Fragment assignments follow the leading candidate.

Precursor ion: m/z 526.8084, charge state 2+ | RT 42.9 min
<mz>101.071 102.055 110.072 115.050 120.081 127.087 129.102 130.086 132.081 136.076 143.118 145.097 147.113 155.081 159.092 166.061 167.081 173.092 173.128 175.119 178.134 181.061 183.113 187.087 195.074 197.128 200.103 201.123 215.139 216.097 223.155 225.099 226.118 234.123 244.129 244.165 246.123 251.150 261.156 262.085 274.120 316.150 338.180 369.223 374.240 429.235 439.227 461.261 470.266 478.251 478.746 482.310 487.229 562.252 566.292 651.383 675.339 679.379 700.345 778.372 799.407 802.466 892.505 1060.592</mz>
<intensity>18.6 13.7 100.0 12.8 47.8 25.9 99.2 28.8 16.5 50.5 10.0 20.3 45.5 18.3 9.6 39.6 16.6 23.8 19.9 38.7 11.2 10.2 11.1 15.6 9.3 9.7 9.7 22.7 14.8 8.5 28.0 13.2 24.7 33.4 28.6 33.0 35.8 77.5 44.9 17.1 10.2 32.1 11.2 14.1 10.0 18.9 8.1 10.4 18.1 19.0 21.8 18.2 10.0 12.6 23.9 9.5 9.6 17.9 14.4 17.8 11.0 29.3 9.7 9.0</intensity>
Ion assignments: 147.11 -> y1 +K, 261.16 -> y2 +N, 374.24 -> y3 +I, 244.17 -> y4^2+ +L, 802.47 -> y7 +SLD, 470.27 -> y8^2+ +H, 251.15 -> b2 +LH, 338.18 -> b3 +S, 566.29 -> b5 +LD, 679.38 -> b6 +L, 129.10 -> y1-H2O, 130.09 -> y1-NH3, 244.13 -> y2-NH3, 461.26 -> y8-H2O^2+, 223.16 -> a2, 651.38 -> a6, 316.15 -> internal SLD, 429.24 -> internal SLDL, 110.07 -> imm. H
Assignment: LHSLDLINK
How sure: almost certain, 99%
Modified residues: none
Explained intensity: 45%
Backbone bonds with an ion: 7 of 8
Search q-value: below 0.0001

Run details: Sample species: Drosophila melanogaster. Peptides were produced with trypsin as the protease. Precursors were fragmented using HCD; instrument: Q Exactive.